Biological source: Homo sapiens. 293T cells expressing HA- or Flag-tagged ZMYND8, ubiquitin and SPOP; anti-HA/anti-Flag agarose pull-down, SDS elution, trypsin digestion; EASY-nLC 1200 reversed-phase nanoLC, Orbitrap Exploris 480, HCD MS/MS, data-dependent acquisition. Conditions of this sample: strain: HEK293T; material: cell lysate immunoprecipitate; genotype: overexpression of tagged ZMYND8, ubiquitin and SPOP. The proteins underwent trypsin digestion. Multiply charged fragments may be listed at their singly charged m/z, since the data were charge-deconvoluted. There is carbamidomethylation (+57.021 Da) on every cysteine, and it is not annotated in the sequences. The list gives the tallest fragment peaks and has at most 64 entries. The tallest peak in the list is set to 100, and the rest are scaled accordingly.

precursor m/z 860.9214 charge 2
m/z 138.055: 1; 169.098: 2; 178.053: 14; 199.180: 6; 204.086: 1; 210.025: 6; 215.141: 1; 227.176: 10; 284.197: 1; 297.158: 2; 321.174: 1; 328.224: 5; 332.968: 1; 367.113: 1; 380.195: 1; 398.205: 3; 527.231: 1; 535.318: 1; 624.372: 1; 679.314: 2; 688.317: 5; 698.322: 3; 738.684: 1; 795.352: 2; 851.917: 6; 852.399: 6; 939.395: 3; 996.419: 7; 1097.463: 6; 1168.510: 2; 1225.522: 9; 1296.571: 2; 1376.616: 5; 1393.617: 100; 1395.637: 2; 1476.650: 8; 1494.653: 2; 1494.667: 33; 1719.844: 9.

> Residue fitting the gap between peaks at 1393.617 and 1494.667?
A difference of 101.050 is observed; it matches threonine (T), residue mass 101.048.

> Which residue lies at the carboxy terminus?
Lysine [K].

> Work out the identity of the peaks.
321.174 = y3 +SSK | 795.352 = y9 | 939.395 = y11 +SG | 996.419 = y12 +G | 1097.463 = y13 +T | 1168.510 = y14 +A | 1225.522 = y15 +G | 1296.571 = y16 +A | 1393.617 = y17 +P | 1494.667 = y18 +T | 227.176 = b2 +LL | 328.224 = b3 +T | 624.372 = b7 | 1376.616 = y17-17 | 688.317 = y17-18^2+ | 1476.650 = y18-18 | 535.318 = b6-18 | 199.180 = a2 | 851.917 = precursor-18^2+ | 852.399 = precursor-17^2+ | 169.098 = PA internal | 215.141 = LT internal | 297.158 = PAGA internal | 398.205 = PAGAT internal

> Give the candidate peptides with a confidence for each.
LLTPAGATGSGGGTSGDSSK
Reliability: 0.99

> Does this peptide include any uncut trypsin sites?
Missed sites: 0.

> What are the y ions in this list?
y3, y9, y11, y12, y13, y14, y15, y16, y17 and y18.

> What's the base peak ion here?
m/z 1393.617 is labelled y17, which refers to the last 17 residues (PAGATGSGGGTSGDSSK), charge 1+.